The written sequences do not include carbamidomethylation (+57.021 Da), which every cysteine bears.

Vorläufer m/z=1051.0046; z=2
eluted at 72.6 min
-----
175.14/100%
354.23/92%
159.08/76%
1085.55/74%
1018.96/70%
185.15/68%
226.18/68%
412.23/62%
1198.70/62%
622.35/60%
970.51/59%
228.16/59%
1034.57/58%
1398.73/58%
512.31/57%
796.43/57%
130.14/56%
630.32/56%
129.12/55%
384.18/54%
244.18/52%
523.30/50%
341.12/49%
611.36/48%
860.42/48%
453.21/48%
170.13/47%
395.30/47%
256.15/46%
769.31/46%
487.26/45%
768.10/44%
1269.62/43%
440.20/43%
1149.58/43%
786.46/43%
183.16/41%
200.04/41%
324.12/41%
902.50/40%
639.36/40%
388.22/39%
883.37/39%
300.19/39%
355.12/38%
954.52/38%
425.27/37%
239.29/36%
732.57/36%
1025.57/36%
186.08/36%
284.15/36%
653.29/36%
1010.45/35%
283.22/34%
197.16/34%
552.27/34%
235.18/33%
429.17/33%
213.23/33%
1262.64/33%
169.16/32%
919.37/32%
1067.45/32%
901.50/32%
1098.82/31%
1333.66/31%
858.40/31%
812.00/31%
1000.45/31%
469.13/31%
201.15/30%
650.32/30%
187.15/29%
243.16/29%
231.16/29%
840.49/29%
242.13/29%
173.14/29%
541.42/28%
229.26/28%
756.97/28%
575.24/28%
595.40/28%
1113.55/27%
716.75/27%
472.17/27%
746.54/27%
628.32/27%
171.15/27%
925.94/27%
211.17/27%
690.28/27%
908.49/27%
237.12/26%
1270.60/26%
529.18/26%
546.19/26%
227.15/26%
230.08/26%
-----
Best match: WPGAQVEALDSSPEM(ox)VAAAR
Confidence in the match: 0.99
Also possible: none in contention
Modifications: oxidation on M15
Theoretical neutral mass: 2099.9946 Da
Error: +0.0 ppm
Share of listed intensity explained: 20%
Backbone bonds with an ion: 12 of 19
Species: Mycolicibacterium smegmatis
Assignments: 175.14: y1; 228.16: y2-H2O; 256.15: a2; 284.15: b2; 341.12: b3; 388.22: y4; 412.23: b4; 487.26: y5; 575.24: y11 2+; 622.35: b6-NH3; 639.36: b6; 860.42: y8; 1034.57: y10; 1067.45: b10; 1149.58: y11; 1262.64: y12; 1333.66: y13

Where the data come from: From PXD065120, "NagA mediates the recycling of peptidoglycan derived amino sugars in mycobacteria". Organism of origin: Mycolicibacterium smegmatis. Proteolysis was carried out with trypsin. What were the spectra measured on? Orbitrap Fusion. The fragment scans are low resolution (about ±0.5 m/z).